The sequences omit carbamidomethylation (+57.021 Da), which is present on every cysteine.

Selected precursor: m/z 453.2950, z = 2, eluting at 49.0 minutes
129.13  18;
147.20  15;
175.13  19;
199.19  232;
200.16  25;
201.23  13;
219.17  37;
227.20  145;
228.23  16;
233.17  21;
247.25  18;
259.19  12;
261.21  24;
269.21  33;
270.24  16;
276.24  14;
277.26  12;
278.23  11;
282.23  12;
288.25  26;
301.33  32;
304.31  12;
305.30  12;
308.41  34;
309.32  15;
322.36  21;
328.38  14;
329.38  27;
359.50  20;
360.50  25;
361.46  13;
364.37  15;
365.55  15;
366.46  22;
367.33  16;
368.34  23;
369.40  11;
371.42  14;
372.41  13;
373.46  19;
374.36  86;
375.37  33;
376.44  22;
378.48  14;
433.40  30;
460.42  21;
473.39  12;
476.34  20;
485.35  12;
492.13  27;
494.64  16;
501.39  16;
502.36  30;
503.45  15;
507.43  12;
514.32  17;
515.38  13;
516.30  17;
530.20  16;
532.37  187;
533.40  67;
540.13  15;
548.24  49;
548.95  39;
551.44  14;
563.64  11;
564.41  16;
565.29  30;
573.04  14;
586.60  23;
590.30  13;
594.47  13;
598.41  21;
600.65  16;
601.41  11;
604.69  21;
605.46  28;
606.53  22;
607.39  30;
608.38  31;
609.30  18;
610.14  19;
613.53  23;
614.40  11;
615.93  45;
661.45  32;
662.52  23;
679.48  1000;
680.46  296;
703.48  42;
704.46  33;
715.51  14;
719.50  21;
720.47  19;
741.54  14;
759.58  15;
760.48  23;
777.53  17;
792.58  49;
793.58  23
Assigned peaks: {"433.40": "y4+", "532.37": "y5+", "679.48": "y6+", "792.58": "y7+", "227.20": "b2+", "374.36": "b3+", "661.45": "y6-H2O+", "613.53": "b6-H2O+", "199.19": "a2+", "502.36": "a5+", "533.40": "y5+ isotope", "614.40": "b6-H2O+ isotope", "680.46": "y6+ isotope", "793.58": "y7+ isotope"}
Rank 1: LIFVGTKK
ID confidence: 0.99
Other candidates: nothing close
Modifications: none | Calculated mass: 904.5746 Da | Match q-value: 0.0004 | Organism: Bdellovibrio bacteriovorus | Precursor neutral mass: 904.575 Da | Order not fixed by the main ion series: G5-K8

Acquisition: Sample conditions: organism: Bdellovibrio bacteriovorus; material: cells; extract: sucrose gradient top fraction (soluble cytosolic proteins); method: LTQ Orbitrap Velos, CID, 120 min stepped gradient. Digest: trypsin. Fragmented by CID. Expect fragment mass errors of up to 0.5 m/z.